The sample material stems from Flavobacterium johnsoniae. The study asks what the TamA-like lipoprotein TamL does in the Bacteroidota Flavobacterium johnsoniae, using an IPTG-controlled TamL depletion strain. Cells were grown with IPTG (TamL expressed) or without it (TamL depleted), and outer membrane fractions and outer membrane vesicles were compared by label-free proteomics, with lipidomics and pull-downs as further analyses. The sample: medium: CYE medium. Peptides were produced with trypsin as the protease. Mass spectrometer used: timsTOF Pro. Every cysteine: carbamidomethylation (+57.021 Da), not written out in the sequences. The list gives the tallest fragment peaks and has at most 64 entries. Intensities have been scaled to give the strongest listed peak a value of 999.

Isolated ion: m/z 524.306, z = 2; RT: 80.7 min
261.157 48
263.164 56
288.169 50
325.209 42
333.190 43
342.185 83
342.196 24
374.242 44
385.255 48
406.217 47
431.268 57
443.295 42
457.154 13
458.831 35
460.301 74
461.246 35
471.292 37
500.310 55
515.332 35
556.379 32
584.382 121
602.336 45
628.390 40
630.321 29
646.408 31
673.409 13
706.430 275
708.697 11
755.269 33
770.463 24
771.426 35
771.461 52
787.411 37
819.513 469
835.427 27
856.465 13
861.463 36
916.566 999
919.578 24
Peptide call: MPLFLLWK 99%
PTMs: none; Bond coverage: 5 of 7; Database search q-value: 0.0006; Precursor neutral mass: 1046.597 Da
Peak labels:
333.190 → y2
342.185 → b3
374.242 → LFL internal
584.382 → PLFLL internal
602.336 → b5
706.430 → y5
770.463 → PLFLLW internal
819.513 → y6
916.566 → y7